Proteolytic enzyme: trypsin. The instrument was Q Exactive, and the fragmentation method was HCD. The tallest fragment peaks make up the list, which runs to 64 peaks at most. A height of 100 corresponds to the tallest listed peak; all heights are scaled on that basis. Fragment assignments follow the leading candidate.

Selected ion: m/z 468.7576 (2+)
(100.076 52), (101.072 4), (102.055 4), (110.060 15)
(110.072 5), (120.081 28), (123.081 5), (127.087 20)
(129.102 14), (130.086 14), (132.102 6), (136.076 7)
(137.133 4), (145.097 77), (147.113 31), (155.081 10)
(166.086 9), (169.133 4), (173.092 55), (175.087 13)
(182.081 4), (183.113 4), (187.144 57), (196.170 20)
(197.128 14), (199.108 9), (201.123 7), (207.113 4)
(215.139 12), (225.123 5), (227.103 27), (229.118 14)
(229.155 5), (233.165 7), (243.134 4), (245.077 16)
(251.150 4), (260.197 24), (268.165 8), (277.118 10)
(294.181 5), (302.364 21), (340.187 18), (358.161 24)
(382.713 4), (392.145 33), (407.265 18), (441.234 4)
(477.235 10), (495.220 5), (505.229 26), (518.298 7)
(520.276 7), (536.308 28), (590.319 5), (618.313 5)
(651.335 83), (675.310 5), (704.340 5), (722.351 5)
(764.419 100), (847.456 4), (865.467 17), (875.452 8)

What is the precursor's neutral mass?
935.501 Da [(m/z − 1.00728) × 2].

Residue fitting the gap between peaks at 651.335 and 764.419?
Observed 113.084, residue mass 113.084, matched to leucine or isoleucine (L/I).

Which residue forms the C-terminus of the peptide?
K (lysine).

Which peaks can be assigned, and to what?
{"Imm-E": 102.055, "Imm-F": 120.081, "y(1)-H2O": 129.102, "y(1)-NH3": 130.086, "a(2)": 145.097, "y(1)": 147.113, "b(2)-H2O": 155.081, "b(2)": 173.092, "internal TL-CO": 187.144, "internal TL-H2O": 197.128, "internal LD-CO": 201.123, "internal TL": 215.139, "internal LD": 229.118, "internal DE": 245.077, "y(2)": 260.197, "b(3)-H2O": 268.165, "internal EF": 277.118, "internal LDE": 358.161, "y(6)^2+": 382.713, "internal DEF": 392.145, "y(3)": 407.265, "internal LDEF": 505.229, "y(4)-H2O": 518.298, "y(4)": 536.308, "y(5)": 651.335, "y(6)": 764.419, "y(7)-H2O": 847.456, "y(7)": 865.467}

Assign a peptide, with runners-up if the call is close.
{"ATLDEFIK": "99%"}

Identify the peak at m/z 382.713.
Peak m/z 382.713 -> y(6)^2+: the last 6 residues (LDEFIK), charge 2+.

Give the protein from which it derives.
UDP-N-acetylmuramate--L-alanine ligase (murC, Q5ZSA5), residues 438 to 445.